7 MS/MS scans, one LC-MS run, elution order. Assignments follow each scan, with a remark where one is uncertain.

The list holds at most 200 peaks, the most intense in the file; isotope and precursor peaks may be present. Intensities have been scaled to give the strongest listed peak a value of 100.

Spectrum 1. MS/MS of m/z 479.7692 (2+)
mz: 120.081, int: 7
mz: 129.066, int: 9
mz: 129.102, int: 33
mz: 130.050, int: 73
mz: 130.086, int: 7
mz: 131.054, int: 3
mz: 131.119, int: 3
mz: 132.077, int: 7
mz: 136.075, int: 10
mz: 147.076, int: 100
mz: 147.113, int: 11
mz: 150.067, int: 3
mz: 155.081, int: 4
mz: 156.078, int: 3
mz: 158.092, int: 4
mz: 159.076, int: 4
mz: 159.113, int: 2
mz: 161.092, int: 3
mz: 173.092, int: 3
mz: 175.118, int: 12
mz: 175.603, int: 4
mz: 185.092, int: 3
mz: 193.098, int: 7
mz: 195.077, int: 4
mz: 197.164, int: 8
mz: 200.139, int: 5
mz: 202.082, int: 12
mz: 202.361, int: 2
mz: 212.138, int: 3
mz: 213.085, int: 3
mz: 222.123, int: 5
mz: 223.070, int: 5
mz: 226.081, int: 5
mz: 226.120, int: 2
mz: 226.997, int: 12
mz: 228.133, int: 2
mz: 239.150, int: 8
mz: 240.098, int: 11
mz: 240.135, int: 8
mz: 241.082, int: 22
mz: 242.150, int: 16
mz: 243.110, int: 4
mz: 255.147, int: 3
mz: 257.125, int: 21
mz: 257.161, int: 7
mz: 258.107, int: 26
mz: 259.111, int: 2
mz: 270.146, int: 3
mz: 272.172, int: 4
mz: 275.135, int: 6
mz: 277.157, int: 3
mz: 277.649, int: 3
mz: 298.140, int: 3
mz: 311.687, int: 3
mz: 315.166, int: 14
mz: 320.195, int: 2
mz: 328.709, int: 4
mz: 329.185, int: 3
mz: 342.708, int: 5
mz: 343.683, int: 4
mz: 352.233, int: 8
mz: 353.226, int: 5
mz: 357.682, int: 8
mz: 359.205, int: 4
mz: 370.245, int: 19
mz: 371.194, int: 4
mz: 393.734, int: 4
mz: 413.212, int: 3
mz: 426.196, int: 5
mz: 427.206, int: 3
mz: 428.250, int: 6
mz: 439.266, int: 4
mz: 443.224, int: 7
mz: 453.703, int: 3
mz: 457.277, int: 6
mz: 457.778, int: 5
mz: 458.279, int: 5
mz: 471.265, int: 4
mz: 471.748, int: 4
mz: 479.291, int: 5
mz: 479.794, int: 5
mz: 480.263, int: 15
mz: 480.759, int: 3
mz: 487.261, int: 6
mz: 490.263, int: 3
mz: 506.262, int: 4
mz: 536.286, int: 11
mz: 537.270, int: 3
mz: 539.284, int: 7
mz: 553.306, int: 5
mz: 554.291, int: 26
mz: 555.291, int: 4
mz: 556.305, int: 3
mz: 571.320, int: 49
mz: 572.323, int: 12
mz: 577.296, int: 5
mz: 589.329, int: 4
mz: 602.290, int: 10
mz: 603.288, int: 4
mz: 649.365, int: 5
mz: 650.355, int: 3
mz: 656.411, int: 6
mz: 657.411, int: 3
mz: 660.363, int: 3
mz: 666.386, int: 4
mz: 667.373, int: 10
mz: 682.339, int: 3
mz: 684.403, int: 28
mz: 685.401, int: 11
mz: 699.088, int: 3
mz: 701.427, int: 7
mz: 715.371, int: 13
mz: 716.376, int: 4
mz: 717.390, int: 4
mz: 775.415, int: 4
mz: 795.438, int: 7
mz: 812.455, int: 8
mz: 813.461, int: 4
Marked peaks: 147.076 [y1 +Q], 275.135 [y2 +Q], 257.161 [b2 +KQ], 370.245 [b3 +I], 457.277 [b4 +S], 571.320 [b5 +N], 684.403 [b6 +L], 342.708 [b6^2], 812.455 [b7 +Q], 129.066 [y1-H2O], 130.050 [y1-NH3], 257.125 [y2-H2O], 258.107 [y2-NH3], 371.194 [y3-NH3], 239.150 [b2-H2O], 240.135 [b2-NH3], 352.233 [b3-H2O], 439.266 [b4-H2O], 553.306 [b5-H2O], 554.291 [b5-NH3], 277.157 [b5-H2O^2], 277.649 [b5-NH3^2], 667.373 [b6-NH3], 795.438 [b7-NH3], 656.411 [a6], 200.139 [internal-NL-CO], 202.082 [internal-SN], 228.133 [internal-NL], 242.150 [internal-QI], 315.166 [internal-ISN], 428.250 [internal-ISNL], 443.224 [internal-QISN], 131.054 [y1-NH3 isotope], 259.111 [y2-NH3 isotope], 555.291 [b5-NH3 isotope], 572.323 [b5 isotope], 657.411 [a6 isotope], 685.401 [b6 isotope], 813.461 [b7 isotope]
Proposed sequence: KQISNLQQ
ID confidence: 99%

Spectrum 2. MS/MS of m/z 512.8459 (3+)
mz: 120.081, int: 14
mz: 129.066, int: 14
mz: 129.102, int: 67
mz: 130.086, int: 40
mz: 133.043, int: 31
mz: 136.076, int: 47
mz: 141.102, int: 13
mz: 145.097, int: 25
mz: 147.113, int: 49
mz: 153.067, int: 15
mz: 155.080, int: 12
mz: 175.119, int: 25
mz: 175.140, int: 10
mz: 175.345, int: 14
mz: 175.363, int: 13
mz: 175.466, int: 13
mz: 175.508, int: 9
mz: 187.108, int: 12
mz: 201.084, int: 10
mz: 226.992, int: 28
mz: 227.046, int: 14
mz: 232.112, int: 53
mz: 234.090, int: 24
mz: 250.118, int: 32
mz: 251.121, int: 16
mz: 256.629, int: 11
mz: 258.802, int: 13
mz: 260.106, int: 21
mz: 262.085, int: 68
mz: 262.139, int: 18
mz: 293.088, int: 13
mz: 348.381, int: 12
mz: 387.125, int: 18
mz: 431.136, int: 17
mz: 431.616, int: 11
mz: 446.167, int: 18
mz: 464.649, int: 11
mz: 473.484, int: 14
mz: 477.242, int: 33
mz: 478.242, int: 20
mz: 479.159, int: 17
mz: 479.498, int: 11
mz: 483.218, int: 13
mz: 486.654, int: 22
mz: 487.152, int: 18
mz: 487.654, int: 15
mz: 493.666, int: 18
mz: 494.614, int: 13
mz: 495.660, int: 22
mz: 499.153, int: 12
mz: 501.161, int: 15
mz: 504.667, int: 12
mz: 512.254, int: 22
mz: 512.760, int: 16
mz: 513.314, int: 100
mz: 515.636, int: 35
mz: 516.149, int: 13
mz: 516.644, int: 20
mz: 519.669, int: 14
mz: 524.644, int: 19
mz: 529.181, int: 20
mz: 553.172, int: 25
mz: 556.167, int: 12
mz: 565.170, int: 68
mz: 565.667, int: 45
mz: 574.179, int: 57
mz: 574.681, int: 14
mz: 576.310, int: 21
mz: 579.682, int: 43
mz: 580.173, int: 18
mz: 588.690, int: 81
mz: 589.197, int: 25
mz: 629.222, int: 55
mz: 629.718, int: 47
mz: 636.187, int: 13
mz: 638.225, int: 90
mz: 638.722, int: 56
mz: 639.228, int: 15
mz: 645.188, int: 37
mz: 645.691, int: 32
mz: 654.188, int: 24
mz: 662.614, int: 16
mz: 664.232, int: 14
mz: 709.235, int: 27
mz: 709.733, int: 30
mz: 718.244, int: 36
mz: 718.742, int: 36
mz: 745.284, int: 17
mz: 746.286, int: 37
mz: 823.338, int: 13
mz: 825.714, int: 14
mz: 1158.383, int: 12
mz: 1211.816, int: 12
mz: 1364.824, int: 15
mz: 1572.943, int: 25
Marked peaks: 147.113 [y1 +K], 262.139 [y2 +D], 431.136 [y7^2], 495.660 [y8^2 +E], 553.172 [y9^2 +D], 588.690 [y10^2 +A], 638.225 [y11^2 +V], 718.244 [y12^2 +C[+57.0215]], 479.159 [y12^3], 262.085 [b2 +TC[+57.0215]], 129.102 [y1-H2O], 130.086 [y1-NH3], 486.654 [y8-H2O^2], 579.682 [y10-H2O^2], 580.173 [y10-NH3^2], 629.222 [y11-H2O^2], 709.235 [y12-H2O^2], 709.733 [y12-NH3^2], 745.284 [b7-H2O], 234.090 [a2], 446.167 [internal-C[+57.0215]VAD], 133.043 [immonium C(cam)], 479.498 [y12^3 isotope], 487.152 [y8-H2O^2 isotope], 487.654 [y8-H2O^2 2nd isotope], 589.197 [y10^2 isotope], 629.718 [y11-H2O^2 isotope], 638.722 [y11^2 isotope], 639.228 [y11^2 2nd isotope], 718.742 [y12^2 isotope]
Proposed sequence: TC[+57.0215]VADESAENC[+57.0215]DK with a calcium ion in place of two protons (+37.947 Da); the site is not settled
ID confidence: 90%

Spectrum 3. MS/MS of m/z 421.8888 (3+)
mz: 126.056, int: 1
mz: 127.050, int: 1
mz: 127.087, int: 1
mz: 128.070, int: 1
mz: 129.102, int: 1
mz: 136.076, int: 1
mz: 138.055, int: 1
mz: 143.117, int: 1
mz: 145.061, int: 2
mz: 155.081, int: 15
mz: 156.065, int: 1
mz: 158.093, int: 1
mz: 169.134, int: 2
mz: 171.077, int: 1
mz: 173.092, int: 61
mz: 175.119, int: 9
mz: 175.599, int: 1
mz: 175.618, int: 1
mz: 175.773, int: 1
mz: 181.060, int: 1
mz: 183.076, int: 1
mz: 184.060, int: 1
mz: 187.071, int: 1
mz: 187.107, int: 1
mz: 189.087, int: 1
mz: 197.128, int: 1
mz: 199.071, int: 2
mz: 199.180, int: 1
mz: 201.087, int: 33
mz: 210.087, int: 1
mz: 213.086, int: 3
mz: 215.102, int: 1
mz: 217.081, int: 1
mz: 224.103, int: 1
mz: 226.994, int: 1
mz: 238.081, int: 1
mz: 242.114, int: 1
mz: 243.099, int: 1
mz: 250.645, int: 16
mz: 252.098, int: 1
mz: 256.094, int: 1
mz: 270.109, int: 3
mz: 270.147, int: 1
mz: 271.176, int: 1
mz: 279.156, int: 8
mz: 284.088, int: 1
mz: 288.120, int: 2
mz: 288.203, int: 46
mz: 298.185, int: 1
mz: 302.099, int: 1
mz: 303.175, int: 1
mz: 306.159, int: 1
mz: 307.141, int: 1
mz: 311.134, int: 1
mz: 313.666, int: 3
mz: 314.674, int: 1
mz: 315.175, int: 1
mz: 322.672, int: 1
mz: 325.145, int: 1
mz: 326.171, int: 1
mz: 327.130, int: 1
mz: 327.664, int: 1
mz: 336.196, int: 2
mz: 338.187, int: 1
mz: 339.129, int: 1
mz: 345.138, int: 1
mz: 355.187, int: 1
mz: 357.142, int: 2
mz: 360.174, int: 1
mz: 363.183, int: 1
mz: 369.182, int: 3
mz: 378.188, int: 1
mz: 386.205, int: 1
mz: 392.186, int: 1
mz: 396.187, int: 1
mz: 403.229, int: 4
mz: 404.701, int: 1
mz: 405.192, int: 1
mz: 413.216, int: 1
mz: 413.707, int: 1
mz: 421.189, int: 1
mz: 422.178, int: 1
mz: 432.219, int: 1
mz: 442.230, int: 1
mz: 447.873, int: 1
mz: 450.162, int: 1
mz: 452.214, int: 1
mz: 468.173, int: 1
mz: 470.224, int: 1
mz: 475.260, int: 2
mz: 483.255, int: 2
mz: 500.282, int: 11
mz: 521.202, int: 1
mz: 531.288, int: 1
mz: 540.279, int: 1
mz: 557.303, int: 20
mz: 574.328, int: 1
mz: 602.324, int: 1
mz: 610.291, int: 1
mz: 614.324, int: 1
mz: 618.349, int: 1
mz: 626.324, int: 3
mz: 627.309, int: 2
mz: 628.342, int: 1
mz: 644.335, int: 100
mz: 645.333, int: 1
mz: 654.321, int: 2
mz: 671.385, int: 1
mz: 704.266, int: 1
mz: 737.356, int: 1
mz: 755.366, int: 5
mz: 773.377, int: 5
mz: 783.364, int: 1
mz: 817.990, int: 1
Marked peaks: 175.119 [y1 +R], 288.203 [y2 +L], 403.229 [y3 +D], 500.282 [y4 +P], 250.645 [y4^2], 557.303 [y5 +G], 279.156 [y5^2], 644.335 [y6 +S], 322.672 [y6^2], 773.377 [y7 +E], 158.093 [y1-NH3], 271.176 [y2-NH3], 386.205 [y3-NH3], 483.255 [y4-NH3], 540.279 [y5-NH3], 270.147 [y5-H2O^2], 626.324 [y6-H2O], 627.309 [y6-NH3], 313.666 [y6-H2O^2], 755.366 [y7-H2O], 378.188 [y7-H2O^2], 413.707 [y8-H2O^2], 197.128 [b2-CH4SO], 127.050 [internal-SG-H2O], 127.087 [internal-GP-CO], 145.061 [internal-SG], 155.081 [internal-GP], 173.092 [internal-AE-CO], 183.076 [internal-AE-H2O], 189.087 [internal-ES-CO], 199.071 [internal-ES-H2O], 201.087 [internal-AE], 213.086 [internal-PD], 217.081 [internal-ES], 224.103 [internal-SGP-H2O], 242.114 [internal-SGP], 270.109 [internal-GPD], 288.120 [internal-AES], 326.171 [internal-PDL], 345.138 [internal-AESG], 357.142 [internal-SGPD], 645.333 [y6 isotope]
Proposed sequence: M[+15.9949]IRAESGPDLR selected as M+3
ID confidence: 99%

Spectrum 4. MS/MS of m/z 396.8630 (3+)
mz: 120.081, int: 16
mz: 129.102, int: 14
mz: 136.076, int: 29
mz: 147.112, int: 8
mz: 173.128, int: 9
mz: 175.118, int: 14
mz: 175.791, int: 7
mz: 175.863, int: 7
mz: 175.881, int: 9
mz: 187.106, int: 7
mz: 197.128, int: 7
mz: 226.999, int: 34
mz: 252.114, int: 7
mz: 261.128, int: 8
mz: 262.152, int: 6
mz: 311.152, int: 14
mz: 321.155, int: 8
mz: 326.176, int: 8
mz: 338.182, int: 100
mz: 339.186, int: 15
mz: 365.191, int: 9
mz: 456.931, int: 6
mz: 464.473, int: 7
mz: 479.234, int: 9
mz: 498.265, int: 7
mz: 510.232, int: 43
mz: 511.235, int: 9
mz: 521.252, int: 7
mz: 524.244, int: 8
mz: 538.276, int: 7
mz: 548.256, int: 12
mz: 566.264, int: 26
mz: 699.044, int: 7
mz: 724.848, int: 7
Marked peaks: 175.118 [y1 +R], 338.182 [y2 +Y], 510.232 [y4 +GD], 365.191 [b3 +[+57.0215]-GIH], 479.234 [b4 +N], 566.264 [b5 +S], 321.155 [y2-NH3], 548.256 [b5-H2O], 136.076 [immonium Y], 339.186 [y2 isotope], 511.235 [y4 isotope]
Proposed sequence: [+57.0215]-GIHNSIGDYR
ID confidence: 65%
Other contenders: GIH[+57.0215]NSIGDYR (10%); something else (25%)
The fragments leave the site open.

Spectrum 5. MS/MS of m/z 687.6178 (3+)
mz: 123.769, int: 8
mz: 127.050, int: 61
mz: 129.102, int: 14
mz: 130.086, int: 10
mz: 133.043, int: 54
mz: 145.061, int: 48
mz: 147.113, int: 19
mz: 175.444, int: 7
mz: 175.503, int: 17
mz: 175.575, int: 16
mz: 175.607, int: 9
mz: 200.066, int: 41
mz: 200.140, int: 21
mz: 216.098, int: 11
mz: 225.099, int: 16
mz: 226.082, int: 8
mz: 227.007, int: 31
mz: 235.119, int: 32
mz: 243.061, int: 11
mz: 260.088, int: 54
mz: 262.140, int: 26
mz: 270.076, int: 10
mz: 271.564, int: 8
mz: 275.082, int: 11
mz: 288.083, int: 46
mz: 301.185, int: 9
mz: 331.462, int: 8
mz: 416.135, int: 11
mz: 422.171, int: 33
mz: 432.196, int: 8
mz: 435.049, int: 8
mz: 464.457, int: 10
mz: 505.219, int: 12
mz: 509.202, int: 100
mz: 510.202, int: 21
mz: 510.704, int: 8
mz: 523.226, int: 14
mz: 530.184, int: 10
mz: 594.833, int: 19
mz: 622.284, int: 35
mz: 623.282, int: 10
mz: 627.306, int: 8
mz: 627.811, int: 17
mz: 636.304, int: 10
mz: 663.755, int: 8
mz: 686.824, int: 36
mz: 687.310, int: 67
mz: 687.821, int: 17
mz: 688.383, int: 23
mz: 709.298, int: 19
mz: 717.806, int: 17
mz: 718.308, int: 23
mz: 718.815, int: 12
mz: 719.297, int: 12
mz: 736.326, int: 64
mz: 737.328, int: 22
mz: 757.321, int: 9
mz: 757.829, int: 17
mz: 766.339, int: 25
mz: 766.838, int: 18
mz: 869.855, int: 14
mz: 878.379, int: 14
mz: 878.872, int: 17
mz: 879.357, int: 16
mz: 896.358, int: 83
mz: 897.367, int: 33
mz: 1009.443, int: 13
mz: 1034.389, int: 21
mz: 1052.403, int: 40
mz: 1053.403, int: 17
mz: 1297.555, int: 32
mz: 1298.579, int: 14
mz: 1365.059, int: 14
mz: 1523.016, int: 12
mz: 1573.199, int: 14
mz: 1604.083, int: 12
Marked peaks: 147.113 [y1 +K], 262.140 [y2 +D], 422.171 [y3 +C[+57.0215]], 509.202 [y4 +S], 622.284 [y5 +I], 736.326 [y6 +N], 896.358 [y7 +C[+57.0215]], 1009.443 [y8 +I], 505.219 [y8^2], 1297.555 [y11 +SSN], 717.806 [y12^2 +H], 766.339 [y13^2 +P], 288.083 [b2 +[+57.0215]-DD], 416.135 [b3 +Q], 530.184 [b4 +N], 1052.403 [b9], 129.102 [y1-H2O], 130.086 [y1-NH3], 718.308 [y6-H2O], 719.297 [y6-NH3], 709.298 [y12-NH3^2], 757.321 [y13-H2O^2], 757.829 [y13-NH3^2], 878.379 [y15-H2O^2], 878.872 [y15-NH3^2], 270.076 [b2-H2O], 1034.389 [b9-H2O], 145.061 [a1], 260.088 [a2], 225.099 [internal-HS], 235.119 [internal-PH], 275.082 [internal-C[+57.0215]N], 523.226 [internal-PHSSN], 133.043 [immonium C(cam)], 510.202 [y4 isotope], 623.282 [y5 isotope], 737.328 [y6 isotope], 766.838 [y13^2 isotope], 897.367 [y7 isotope], 1053.403 [b9 isotope]
Proposed sequence: [+57.0215]-DDQNPHSSNIC[+57.0215]NISC[+57.0215]DK
ID confidence: 50%
Other contenders: DD[+57.0215]QNPHSSNIC[+57.0215]NISC[+57.0215]DK (10%); D[+57.0215]DQNPHSSNIC[+57.0215]NISC[+57.0215]DK (10%); something else (30%)
The fragments leave the site open.

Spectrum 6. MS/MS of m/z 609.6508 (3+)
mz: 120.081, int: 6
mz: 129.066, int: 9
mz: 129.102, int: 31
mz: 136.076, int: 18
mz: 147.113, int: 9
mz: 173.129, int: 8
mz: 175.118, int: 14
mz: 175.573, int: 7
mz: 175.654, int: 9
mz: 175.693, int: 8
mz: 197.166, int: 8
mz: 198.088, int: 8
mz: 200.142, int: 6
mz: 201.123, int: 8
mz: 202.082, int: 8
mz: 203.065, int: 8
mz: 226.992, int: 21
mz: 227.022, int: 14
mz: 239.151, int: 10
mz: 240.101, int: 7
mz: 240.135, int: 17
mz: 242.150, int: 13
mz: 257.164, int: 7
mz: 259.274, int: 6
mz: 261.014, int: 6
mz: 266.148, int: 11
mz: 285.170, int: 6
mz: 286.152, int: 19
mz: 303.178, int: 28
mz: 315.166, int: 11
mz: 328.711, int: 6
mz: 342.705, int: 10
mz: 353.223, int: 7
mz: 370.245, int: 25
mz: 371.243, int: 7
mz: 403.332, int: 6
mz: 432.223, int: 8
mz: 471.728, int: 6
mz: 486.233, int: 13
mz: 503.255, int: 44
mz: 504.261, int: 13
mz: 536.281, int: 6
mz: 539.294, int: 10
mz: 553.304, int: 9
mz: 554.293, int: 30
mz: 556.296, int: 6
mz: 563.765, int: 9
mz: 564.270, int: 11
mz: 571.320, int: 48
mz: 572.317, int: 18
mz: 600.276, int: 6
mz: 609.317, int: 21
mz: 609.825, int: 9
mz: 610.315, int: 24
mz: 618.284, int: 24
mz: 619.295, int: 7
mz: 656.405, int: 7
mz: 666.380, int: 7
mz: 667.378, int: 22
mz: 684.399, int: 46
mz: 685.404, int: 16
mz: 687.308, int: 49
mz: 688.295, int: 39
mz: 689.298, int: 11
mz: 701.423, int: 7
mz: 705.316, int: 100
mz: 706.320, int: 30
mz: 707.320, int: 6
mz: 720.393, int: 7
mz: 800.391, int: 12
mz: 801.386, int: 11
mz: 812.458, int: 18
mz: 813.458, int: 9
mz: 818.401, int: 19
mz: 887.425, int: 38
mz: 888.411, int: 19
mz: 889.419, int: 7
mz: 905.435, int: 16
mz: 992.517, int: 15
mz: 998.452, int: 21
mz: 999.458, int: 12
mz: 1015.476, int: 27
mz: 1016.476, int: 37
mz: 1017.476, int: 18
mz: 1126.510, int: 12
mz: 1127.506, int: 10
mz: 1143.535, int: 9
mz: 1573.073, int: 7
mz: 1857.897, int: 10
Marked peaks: 175.118 [y1 +R], 303.178 [y2 +Q], 432.223 [y3 +E], 503.255 [y4 +A], 618.284 [y5 +D], 705.316 [y6 +S], 818.401 [y7 +I], 887.425 [y8 +S[-18.0106]], 1015.476 [y9 +Q], 1143.535 [y10 +Q], 257.164 [b2 +KQ], 370.245 [b3 +I], 571.320 [b5 +SN], 684.399 [b6 +L], 342.705 [b6^2], 812.458 [b7 +Q], 286.152 [y2-NH3], 486.233 [y4-NH3], 600.276 [y5-H2O], 687.308 [y6-H2O], 688.295 [y6-NH3], 800.391 [y7-H2O], 998.452 [y9-NH3], 1126.510 [y10-NH3], 563.765 [y10-NH3^2], 239.151 [b2-H2O], 240.135 [b2-NH3], 120.081 [b2-H2O^2], 353.223 [b3-NH3], 553.304 [b5-H2O], 554.293 [b5-NH3], 667.378 [b6-NH3], 992.517 [b9-NH3], 656.405 [a6], 173.129 [internal-IS-CO], 198.088 [internal-QS[-18.0106]], 201.123 [internal-IS], 202.082 [internal-SN], 203.065 [internal-SD], 242.150 [internal-QI], 315.166 [internal-ISN], 504.261 [y4 isotope], 564.270 [y10-NH3^2 isotope], 685.404 [b6 isotope], 689.298 [y6-NH3 isotope], 706.320 [y6 isotope], 707.320 [y6 2nd isotope], 813.458 [b7 isotope], 999.458 [y9-NH3 isotope], 1127.506 [y10-NH3 isotope]
Proposed sequence: KQISNLQQS[-18.0106]ISDAEQR
ID confidence: 85%
Other contenders: something else (15%)

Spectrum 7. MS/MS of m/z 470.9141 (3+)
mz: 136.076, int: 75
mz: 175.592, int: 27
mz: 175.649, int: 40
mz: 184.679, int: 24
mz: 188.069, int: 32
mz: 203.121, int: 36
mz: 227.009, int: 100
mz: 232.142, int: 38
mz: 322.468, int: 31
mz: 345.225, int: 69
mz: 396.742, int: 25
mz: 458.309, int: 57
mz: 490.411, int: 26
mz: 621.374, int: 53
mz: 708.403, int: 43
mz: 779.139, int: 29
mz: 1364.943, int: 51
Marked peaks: 232.142 [y2 +GR], 345.225 [y3 +L], 458.309 [y4 +L], 621.374 [y5 +Y], 708.403 [y6 +S], 203.121 [a2], 136.076 [immonium Y]
Proposed sequence: VMEETLSYLLGR
ID confidence: 90%

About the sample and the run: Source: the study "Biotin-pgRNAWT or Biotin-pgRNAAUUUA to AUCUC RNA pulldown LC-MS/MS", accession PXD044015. Species sampled: Homo sapiens. Biotinylated pgRNA (wild type or ARE mutant) on streptavidin beads incubated with cell lysate, eluted with biotin; urea digestion, C18 StageTip desalting; Orbitrap Exploris 480 with FAIMS Pro, DDA proteomics. Experimental condition: material: cell lysate; extract: RNA pulldown eluate (biotinylated pgRNA bait). Digestion of the proteins employed trypsin. The fragmentation method was HCD, and the measurements were made on Orbitrap Exploris 480.